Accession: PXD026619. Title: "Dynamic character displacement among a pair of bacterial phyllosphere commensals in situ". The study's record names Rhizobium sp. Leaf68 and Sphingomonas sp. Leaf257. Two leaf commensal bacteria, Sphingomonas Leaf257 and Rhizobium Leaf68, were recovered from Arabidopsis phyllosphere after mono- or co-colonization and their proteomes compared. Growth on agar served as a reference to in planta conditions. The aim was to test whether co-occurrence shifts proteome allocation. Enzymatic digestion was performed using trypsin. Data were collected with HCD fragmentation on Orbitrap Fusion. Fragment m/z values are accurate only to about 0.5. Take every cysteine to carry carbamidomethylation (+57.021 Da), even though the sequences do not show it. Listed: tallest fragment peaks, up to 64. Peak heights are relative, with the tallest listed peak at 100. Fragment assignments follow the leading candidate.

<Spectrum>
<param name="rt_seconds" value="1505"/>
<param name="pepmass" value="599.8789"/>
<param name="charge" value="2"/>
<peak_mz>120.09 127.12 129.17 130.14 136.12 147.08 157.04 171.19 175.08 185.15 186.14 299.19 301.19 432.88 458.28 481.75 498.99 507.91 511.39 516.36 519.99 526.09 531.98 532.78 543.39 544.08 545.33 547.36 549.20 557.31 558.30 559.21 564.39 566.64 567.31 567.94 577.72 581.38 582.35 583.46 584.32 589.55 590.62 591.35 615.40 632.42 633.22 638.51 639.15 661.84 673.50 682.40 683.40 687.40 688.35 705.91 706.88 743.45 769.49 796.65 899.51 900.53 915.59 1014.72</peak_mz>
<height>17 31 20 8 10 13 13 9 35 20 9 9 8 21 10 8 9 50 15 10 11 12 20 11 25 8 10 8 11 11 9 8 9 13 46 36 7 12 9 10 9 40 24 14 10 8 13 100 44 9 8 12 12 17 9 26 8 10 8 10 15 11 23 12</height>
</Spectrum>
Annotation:
129.17: y1-H2O
147.08: y1
157.04: a2
185.15: b2
458.28: y9^2
507.91: y10^2
516.36: y5
543.39: y11^2
567.31: b6-NH3
615.40: y6
683.40: b7
743.45: y7
796.65: b8
915.59: y9
1014.72: y10
Peptide call: LAVGDKVIAGKK
Chance of being right: 99%
Calculated mass: 1197.7445 Da
Precursor error: -1.1 ppm
Matched intensity: 27%
Cleavages seen: 8 of 11
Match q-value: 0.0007